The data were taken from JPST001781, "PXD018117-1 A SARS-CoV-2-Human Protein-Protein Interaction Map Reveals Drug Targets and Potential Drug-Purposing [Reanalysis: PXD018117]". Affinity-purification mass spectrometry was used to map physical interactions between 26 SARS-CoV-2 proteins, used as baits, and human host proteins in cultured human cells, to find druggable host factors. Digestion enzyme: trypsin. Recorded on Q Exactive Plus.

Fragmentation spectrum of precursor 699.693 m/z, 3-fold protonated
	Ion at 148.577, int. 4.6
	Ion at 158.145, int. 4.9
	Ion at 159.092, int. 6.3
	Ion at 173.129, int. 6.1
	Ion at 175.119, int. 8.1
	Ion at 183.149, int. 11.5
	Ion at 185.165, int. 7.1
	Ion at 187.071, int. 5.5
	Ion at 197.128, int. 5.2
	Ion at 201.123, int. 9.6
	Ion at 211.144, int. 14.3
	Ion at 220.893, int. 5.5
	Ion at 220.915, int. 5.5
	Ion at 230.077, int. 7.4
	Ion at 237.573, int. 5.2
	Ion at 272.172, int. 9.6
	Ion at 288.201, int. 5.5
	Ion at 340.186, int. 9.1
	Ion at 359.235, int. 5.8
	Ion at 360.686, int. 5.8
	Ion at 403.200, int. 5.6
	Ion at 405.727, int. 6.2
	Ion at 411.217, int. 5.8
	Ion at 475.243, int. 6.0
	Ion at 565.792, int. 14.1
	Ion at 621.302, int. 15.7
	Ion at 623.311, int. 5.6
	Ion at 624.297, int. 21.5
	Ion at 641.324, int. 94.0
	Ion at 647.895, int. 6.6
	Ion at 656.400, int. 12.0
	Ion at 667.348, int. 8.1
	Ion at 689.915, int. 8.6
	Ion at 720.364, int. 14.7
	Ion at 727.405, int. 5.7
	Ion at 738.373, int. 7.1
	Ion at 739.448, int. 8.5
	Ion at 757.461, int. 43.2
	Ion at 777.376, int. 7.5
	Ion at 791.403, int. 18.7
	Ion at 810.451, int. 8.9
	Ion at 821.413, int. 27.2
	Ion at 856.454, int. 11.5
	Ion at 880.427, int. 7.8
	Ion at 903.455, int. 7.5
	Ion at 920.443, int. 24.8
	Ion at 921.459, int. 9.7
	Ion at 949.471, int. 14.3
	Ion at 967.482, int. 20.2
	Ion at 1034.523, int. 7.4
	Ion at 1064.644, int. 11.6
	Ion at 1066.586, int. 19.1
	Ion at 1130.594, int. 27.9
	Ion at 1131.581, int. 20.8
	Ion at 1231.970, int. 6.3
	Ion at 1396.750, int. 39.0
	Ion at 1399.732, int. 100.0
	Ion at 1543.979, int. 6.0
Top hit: SIHTIDATQPLEAVM(+15.99)DAIR
Reliability: 0.99
Molecular formula: C89H149N25O31S; Calculated monoisotopic mass: 2096.0572 Da; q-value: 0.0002; Neutral mass: 2096.057 Da; Stretches of unproven order: S1-I2, T4-D6, T8-Q9, P10-L11, M15-D16
Ion assignments:
ion	m/z
a2	173.129
y1	175.119
b2	201.123
y2	288.201
internal-PLE	340.186
y3	359.235
y6^2	360.686
b8-H2O^2	411.217
b9-H2O^2	475.243
y10^2	565.792
y5	621.302
b6	667.348
y6	720.364
y7-CH4SO	727.405
b7	738.373
y7	791.403
b8-H2O	821.413
y16^2	880.427
y8	920.443
b9-H2O	949.471
b9	967.482
y10-CH4SO	1066.586
y10	1130.594